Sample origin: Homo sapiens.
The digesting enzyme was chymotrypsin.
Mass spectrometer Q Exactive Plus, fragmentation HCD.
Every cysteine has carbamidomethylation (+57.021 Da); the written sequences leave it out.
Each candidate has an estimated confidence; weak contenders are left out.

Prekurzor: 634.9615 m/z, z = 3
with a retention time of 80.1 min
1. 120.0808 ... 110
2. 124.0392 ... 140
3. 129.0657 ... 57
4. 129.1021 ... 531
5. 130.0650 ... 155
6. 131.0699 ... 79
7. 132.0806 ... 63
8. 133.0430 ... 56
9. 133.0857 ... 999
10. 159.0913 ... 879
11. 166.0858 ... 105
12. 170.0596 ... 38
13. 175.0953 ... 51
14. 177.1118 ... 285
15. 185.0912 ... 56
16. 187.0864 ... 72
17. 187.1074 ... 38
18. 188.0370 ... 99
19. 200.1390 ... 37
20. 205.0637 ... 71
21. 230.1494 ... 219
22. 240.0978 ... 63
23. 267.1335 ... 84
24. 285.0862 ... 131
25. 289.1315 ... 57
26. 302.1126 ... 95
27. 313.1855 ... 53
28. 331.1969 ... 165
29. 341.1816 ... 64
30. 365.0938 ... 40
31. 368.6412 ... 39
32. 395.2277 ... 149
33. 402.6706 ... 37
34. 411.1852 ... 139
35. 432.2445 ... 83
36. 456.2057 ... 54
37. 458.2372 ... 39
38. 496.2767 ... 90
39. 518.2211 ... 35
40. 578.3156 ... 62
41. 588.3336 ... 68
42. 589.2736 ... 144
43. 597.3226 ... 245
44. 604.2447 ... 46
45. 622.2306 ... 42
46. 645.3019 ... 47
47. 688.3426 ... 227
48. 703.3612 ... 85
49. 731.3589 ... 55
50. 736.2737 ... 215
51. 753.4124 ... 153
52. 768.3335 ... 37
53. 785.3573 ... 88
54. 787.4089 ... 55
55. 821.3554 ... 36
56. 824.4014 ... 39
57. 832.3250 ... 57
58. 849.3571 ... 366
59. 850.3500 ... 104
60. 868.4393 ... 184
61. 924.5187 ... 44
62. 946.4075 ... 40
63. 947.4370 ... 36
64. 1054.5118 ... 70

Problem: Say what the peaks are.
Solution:
  166.0858 y1 +F
  267.1335 y2 +T
  395.2277 y3 +K
  496.2767 y4 +T
  597.3226 y5 +T
  753.4124 y7 +GV
  868.4393 y8 +D
  1054.5118 y9 +W
  205.0637 b2 +GM(ox)
  365.0938 b3 +C
  622.2306 b5 +KE
  736.2737 b6 +N
  368.6412 b6²⁺
  849.3571 b7 +I
  518.2211 b8²⁺ +W
  604.2447 b10²⁺ +DG
  785.3573 b7-CH4SO
  832.3250 b7-NH3
  313.1855 internal TTK-H2O
  331.1969 internal TTK
  432.2445 internal TTKT
  120.0808 immonium F
  133.0430 immonium C(cam)
  159.0913 immonium W

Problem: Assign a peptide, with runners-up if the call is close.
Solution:
1. GM(ox)CKENIWDGVTTKTF (very high)

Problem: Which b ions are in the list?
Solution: b2, b3, b5, b6, b7, b8 and b10.

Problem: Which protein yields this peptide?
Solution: Protein kinase C beta type (PRKCB, P05771), residues 486 to 501.

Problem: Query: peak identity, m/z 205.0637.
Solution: It is b2 at m/z 205.0637: the first 2 residues (GM), charge 1+.